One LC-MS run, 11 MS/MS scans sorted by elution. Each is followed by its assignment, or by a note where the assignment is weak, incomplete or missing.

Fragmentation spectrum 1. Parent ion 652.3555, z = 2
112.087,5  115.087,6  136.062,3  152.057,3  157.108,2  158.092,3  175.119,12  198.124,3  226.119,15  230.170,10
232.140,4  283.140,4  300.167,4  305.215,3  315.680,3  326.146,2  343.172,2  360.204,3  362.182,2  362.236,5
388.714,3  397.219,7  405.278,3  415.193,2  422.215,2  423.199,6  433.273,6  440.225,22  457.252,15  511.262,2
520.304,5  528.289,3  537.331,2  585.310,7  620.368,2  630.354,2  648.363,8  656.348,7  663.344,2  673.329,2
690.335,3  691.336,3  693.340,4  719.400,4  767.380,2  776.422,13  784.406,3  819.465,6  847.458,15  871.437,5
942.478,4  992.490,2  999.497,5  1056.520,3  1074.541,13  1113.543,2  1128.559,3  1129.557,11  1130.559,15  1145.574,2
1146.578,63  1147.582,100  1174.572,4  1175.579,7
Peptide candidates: {"(+304.21)-GASQAGAPQGR": "99%"}
Mass error: -0.0 ppm; Share of listed intensity explained: 38%; Bond coverage: 9 of 10; Organism: Homo sapiens
Explained peaks:
175.119: y1
232.140: y2
457.252: y4
528.289: y5
585.310: y6
656.348: y7
784.406: y8
871.437: y9
942.478: y10
362.236: b1
433.273: b2
520.304: b3
648.363: b4
719.400: b5
776.422: b6
847.458: b7
157.108: y1-H2O
158.092: y1-NH3
343.172: y3-NH3
440.225: y4-NH3
511.262: y5-NH3
767.380: y8-NH3
630.354: b4-H2O
405.278: a2
620.368: a4
819.465: a7
226.119: internal GAP
283.140: internal PQG
112.087: R-NH3 immonium
305.215: whole tag

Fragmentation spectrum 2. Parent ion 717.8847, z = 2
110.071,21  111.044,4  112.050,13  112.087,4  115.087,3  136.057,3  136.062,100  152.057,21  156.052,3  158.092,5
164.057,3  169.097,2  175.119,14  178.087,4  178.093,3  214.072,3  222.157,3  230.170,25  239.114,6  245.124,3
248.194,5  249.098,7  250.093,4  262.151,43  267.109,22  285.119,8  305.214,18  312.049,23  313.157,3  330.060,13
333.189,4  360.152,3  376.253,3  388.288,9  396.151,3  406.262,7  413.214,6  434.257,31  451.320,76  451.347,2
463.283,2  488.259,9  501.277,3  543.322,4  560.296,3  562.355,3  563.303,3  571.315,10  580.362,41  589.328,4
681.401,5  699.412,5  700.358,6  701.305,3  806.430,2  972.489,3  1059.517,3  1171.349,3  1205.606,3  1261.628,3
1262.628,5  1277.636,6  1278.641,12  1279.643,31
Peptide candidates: {"(+304.21)-ASASGQQPAASR": "90%"}
Mass error: +0.1 ppm; Share of listed intensity explained: 15%; Bond coverage: 7 of 11; Organism: Homo sapiens
Explained peaks:
175.119: y1
262.151: y2
333.189: y3
501.277: y5
972.489: y10
1059.517: y11
376.253: b1
463.283: b2
806.430: b6
158.092: y1-NH3
245.124: y2-NH3
112.087: R-NH3 immonium
305.214: whole tag

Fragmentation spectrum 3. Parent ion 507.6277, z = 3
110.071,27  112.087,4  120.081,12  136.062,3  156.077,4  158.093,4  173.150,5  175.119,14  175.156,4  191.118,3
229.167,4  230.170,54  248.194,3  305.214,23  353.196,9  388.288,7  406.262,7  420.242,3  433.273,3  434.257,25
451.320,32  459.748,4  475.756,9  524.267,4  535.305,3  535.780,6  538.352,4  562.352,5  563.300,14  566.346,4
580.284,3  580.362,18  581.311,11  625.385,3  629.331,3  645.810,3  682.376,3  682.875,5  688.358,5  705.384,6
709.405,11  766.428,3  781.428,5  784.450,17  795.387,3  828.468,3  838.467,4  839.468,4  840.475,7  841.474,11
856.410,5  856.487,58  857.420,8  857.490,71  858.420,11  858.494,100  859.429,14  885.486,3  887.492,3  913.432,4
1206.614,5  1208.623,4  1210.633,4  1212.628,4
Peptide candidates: {"(+304.21)-REDIHDK(+304.21)": "75%", "something else": "25%"}
Explained peaks:
451.320: y1
566.346: y2
705.384: b3
353.196: b3²⁺
535.780: b6²⁺
688.358: b3-NH3
110.071: H immonium
112.087: R-NH3 immonium
305.214: whole tag

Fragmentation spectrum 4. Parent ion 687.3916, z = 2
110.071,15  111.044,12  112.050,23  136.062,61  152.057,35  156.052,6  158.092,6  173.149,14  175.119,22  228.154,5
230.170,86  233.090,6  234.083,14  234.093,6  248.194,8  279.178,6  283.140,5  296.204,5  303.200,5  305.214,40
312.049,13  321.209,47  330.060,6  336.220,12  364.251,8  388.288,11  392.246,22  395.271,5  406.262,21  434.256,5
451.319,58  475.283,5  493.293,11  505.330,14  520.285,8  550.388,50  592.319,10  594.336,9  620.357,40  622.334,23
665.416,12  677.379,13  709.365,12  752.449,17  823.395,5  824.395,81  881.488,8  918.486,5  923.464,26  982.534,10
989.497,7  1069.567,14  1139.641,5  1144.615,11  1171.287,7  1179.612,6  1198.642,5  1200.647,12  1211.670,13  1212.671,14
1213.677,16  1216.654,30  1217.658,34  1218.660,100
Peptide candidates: {"(+304.21)-STESDVK(+304.21)": "99%"}
Mass error: -0.6 ppm; Share of listed intensity explained: 32%; Bond coverage: 6 of 6; Organism: Homo sapiens
Explained peaks:
451.319: y1
550.388: y2
665.416: y3
752.449: y4
881.488: y5
982.534: y6
392.246: b1
493.293: b2
622.334: b3
709.365: b4
824.395: b5
923.464: b6
475.283: b2-H2O
364.251: a1
594.336: a3
305.214: whole tag

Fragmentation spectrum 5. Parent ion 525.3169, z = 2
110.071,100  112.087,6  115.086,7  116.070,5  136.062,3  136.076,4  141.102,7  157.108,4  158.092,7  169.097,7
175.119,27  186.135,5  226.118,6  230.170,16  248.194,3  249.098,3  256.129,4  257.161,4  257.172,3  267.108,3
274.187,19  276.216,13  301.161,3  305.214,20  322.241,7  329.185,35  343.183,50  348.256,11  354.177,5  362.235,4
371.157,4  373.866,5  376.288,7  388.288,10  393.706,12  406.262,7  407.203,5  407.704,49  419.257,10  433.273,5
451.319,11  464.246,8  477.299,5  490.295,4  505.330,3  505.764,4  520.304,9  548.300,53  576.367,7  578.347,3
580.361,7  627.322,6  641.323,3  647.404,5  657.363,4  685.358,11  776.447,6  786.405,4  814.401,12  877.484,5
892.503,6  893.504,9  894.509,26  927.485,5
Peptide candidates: {"(+304.21)-TVAAEVR": "90%"}
Mass error: -0.9 ppm; Share of listed intensity explained: 16%; Bond coverage: 6 of 6
Explained peaks:
175.119: y1
274.187: y2
406.262: b1
505.330: b2
576.367: b3
647.404: b4
776.447: b5
157.108: y1-H2O
158.092: y1-NH3
257.161: y2-NH3
112.087: R-NH3 immonium
305.214: whole tag

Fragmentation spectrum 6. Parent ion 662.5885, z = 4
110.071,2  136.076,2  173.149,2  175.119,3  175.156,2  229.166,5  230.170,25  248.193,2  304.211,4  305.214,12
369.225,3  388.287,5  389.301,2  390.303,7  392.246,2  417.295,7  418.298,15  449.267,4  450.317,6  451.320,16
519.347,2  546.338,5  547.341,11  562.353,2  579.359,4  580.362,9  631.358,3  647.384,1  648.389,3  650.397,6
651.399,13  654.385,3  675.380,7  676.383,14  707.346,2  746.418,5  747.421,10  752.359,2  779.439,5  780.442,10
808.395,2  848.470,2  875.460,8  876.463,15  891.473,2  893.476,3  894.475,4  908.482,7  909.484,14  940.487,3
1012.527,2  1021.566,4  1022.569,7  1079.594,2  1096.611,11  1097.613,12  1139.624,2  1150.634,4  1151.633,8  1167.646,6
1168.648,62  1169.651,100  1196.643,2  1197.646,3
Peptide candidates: {"(+304.21)-SGPDC(+57.02)AGSLK(+304.21)EETGPSYQR": "90%"}
Mass error: +1.7 ppm; Share of listed intensity explained: 5%; Bond coverage: 5 of 18; Organism: Homo sapiens
Explained peaks:
175.119: y1
707.346: y6
808.395: y7
392.246: b1
449.267: b2
136.076: Y immonium
305.214: whole tag

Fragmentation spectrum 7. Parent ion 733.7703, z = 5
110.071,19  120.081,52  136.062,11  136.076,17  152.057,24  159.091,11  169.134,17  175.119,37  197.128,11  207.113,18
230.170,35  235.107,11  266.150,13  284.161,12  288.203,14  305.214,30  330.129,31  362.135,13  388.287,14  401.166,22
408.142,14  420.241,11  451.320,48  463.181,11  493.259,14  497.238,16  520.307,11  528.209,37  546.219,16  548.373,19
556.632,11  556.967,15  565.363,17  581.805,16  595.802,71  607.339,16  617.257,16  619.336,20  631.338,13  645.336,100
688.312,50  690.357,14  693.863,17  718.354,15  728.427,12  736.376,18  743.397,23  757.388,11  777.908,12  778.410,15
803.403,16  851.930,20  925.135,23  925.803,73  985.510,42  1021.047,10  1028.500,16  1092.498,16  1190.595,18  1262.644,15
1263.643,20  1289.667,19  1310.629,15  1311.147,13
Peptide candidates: {"(+304.21)-SRPSEAEEVPVSFDQPPEGSHLPC(+57.02)YNK(+304.21)": "90%"}
Mass error: +0.7 ppm; Share of listed intensity explained: 45%; Bond coverage: 11 of 26; Organism: Homo sapiens
Explained peaks:
451.320: y1
565.363: y2
728.427: y3
985.510: y5
493.259: y5²⁺
690.357: y9²⁺
803.403: y11²⁺
851.930: y12²⁺
1190.595: b8
595.802: b8²⁺
1289.667: b9
645.336: b9²⁺
693.863: b10²⁺
743.397: b11²⁺
777.908: b12-H2O²⁺
266.150: internal PVS-H2O
284.161: internal PVS
330.129: internal EAE
110.071: H immonium
120.081: F immonium
136.076: Y immonium
305.214: whole tag
778.410: b12-H2O²⁺ 13C

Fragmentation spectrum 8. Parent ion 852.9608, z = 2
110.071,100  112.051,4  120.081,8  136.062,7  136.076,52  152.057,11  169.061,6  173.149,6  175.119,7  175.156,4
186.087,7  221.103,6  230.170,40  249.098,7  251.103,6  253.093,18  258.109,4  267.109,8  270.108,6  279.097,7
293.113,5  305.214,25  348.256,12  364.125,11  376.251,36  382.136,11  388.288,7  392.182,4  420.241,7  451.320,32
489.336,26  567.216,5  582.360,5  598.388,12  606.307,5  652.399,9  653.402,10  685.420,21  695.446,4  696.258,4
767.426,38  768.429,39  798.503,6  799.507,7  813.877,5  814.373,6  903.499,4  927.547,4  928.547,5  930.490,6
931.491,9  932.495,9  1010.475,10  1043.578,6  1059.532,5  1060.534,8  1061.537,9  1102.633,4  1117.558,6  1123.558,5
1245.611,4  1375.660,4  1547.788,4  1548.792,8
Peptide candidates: {"(+304.21)-DGEFQELMK(+304.21)": "90%"}
Mass error: +1.2 ppm; Share of listed intensity explained: 13%; Bond coverage: 5 of 8; Organism: Homo sapiens
Explained peaks:
451.320: y1
582.360: y2
695.446: y3
420.241: b1
606.307: b3
1010.475: b6
1123.558: b7
120.081: F immonium
305.214: whole tag
Apparently also in the isolation window: (+304.21)-ALYDYEGQEHDELSFK(+304.21) [z=3] - b2 489.336, y2 598.388, b3 652.399, y3 685.420, b4 767.426, y4 798.503, y5 927.547, b5 930.490, b6 1059.532

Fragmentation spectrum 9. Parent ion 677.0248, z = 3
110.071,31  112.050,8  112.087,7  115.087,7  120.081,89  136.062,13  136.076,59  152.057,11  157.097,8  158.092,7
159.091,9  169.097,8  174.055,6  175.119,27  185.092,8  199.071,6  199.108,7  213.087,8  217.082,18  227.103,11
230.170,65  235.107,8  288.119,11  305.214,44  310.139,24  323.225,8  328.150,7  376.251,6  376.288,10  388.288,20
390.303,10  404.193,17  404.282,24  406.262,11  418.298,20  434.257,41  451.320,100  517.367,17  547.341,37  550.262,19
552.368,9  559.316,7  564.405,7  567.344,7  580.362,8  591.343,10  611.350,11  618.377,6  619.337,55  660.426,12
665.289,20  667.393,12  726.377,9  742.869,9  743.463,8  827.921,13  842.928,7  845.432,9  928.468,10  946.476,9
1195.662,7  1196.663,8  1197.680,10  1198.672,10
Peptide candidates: {"(+304.21)-EGGAPETLLMDC(+57.02)K(+304.21)": "99%"}
Mass error: +0.4 ppm; Share of listed intensity explained: 30%; Bond coverage: 7 of 12; Organism: Homo sapiens
Explained peaks:
451.320: y1
611.350: y2
726.377: y3
434.257: b1
619.337: b4
845.432: b6
946.476: b7
928.468: b7-H2O
406.262: a1
591.343: a4
310.139: internal PET-H2O
328.150: internal PET
305.214: whole tag

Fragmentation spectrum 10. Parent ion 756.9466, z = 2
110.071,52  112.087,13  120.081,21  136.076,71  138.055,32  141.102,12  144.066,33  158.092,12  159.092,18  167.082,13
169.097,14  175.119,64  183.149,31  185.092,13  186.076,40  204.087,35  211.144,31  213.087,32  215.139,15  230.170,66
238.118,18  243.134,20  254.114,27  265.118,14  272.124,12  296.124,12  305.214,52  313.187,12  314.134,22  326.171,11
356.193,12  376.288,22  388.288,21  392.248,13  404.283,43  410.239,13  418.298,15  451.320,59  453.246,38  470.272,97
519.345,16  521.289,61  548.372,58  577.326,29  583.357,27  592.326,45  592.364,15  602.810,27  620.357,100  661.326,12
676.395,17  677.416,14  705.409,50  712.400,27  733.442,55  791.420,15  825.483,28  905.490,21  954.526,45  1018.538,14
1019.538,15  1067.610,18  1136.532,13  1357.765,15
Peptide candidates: {"(+304.21)-VWGMGLNK(+304.21)": "45%", "(+304.21)-PGVESMRK(+304.21) as its M+1 isotope": "20%", "something else": "35%"}
The evidence is split between these peptides.
Explained peaks (first sequence):
451.320: y1
404.283: b1
376.288: a1
159.092: W immonium
305.214: whole tag
Apparently also in the isolation window: (+304.21)-SEVIGDGNQIEIEIPPTR [z=3] - y1 175.119, y4 470.272, b2 521.289, y5 583.357, b3 620.357, y6 712.400, b4 733.442, y7 825.483, b6 905.490, y8 954.526, y9 1067.610

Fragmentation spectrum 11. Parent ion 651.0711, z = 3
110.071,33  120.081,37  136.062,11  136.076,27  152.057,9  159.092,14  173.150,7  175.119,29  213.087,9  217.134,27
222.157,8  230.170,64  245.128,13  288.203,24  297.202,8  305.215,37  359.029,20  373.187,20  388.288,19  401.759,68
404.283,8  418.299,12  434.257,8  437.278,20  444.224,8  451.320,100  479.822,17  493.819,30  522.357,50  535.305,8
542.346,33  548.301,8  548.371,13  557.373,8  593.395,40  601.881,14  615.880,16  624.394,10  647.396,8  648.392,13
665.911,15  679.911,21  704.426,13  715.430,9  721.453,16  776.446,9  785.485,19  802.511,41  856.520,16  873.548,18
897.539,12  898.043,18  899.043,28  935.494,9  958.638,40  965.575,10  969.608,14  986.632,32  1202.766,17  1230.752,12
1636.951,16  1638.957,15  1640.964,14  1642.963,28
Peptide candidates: {"(+304.21)-LRLDALPFQAAK(+304.21)": "99%"}
Mass error: +0.2 ppm; Share of listed intensity explained: 60%; Bond coverage: 9 of 11; Organism: Homo sapiens
Explained peaks:
451.320: y1
522.357: y2
593.395: y3
297.202: y3²⁺
721.453: y4
965.575: y6
418.299: b1
802.511: b4
401.759: b4²⁺
873.548: b5
437.278: b5²⁺
986.632: b6
493.819: b6²⁺
542.346: b7²⁺
1230.752: b8
615.880: b8²⁺
679.911: b9²⁺
715.430: b10²⁺
704.426: y4-NH3
557.373: b2-NH3
785.485: b4-NH3
856.520: b5-NH3
969.608: b6-NH3
958.638: a6
1202.766: a8
217.134: internal PF-CO
245.128: internal PF
373.187: internal PFQ
444.224: internal PFQA
120.081: F immonium
305.215: whole tag

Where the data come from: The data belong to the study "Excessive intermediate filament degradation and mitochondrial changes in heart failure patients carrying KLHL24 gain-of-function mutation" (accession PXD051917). The biological material was derived from Homo sapiens. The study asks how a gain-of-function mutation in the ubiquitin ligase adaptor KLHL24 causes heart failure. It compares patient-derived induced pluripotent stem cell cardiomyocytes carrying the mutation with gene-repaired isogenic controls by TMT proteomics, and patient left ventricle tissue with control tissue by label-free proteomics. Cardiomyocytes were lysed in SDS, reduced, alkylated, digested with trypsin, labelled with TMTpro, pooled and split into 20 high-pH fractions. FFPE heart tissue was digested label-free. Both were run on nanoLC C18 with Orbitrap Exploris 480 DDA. Enzyme: trypsin. Instrument = Orbitrap Exploris 480; fragmentation = HCD.